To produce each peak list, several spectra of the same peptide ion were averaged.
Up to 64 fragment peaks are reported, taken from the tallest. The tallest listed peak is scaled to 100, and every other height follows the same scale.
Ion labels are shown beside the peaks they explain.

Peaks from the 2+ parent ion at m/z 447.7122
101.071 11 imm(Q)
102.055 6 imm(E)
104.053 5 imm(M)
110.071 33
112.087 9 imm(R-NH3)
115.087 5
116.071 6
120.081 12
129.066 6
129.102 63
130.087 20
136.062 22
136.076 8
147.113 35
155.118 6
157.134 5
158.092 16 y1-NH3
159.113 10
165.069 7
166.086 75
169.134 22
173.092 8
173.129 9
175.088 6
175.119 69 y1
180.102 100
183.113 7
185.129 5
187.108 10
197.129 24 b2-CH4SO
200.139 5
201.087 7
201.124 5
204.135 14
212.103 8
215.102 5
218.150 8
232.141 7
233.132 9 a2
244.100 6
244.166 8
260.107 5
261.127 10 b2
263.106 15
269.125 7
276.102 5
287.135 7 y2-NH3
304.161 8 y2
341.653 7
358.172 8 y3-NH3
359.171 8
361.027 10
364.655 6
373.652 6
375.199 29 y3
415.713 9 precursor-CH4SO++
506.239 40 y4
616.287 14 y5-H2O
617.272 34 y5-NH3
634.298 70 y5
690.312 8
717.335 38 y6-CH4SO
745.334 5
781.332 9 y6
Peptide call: LM[+15.9949]QMAER (near certain)
Modifications: oxidation on M2; Formula: C35H63N11O12S2; Calculated mass: 893.4099 Da; Bond coverage: 6 of 6; Source protein: Acetyl-coenzyme A carboxylase carboxyl transferase subunit alpha (accA, P0ABD5); Residues: 146-152; Taxon: Escherichia coli; Order not shown by the fragments: none

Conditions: Sample species: Escherichia coli. Fragmentation by HCD.